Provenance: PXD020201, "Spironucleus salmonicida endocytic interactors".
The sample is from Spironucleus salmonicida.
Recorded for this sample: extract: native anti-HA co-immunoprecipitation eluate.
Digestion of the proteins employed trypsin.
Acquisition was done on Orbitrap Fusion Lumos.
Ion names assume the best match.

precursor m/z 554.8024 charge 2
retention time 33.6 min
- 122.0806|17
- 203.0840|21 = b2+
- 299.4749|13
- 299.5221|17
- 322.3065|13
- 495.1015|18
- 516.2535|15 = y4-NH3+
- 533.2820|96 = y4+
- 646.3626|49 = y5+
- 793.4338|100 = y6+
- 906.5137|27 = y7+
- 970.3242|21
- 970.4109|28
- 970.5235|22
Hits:
- AMIFLPNFR	almost certain, 99%
Mods: none
Explained intensity: 68%
Bond coverage: 4 of 8
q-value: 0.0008
Source protein: Polyadenylate-binding protein (SS50377_17927, V6LEA5)
Protein positions: 85-93
Species: Spironucleus salmonicida
Residues the ladder does not order: A1-M2, P6-R9